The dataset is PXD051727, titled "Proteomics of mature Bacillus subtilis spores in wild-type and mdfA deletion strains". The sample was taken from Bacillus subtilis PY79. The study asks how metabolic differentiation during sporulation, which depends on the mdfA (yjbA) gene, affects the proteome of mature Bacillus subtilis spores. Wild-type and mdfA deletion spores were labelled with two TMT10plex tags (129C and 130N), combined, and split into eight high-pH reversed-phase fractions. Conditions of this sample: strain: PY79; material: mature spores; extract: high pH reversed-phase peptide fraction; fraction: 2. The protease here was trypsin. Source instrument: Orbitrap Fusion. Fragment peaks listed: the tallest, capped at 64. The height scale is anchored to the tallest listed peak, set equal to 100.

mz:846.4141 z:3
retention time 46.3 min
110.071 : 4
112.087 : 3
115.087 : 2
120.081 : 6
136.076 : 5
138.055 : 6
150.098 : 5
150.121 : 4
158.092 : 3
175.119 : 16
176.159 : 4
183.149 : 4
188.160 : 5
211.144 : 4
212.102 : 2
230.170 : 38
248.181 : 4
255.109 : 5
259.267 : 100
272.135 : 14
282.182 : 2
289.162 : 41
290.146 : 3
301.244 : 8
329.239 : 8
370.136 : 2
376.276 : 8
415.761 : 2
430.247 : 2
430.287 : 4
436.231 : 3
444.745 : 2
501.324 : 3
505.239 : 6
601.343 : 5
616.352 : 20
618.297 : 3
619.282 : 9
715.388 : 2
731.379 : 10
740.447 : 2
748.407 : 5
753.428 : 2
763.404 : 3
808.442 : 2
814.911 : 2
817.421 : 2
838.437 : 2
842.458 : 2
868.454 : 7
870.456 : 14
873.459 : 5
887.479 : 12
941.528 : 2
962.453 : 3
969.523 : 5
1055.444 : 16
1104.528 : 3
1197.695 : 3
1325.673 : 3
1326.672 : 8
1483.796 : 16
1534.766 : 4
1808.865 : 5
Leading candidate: [TMT6plex]-VTADDRVPLATDGTYNNTN[Deamidated]NR [85%]; else something else [15%]
Formula: C102[13C]4H170N31[15N]O40
Precursor mass error: -6.0 ppm
Protein: Sporulation cortex protein CoxA (coxA, P94446)
Location: 84-104
Neutral mass: 2536.220 Da
Residues the ladder does not order: V7-D12, G13-N16, T18-N19
Identified fragments: {"y1": 175.119, "y2": 289.162, "y4": 505.239, "y5": 619.282, "b1": 329.239, "b2": 430.287, "b3": 501.324, "b4": 616.352, "b5": 731.379, "b6": 887.479, "b12": 1483.796, "y1-17": 158.092, "y2-17": 272.135, "b6-17": 870.456, "b7-17": 969.523, "a1": 301.244, "PLA internal": 282.182, "R-17 immonium": 112.087, "Y immonium": 136.076, "whole tag": 230.170}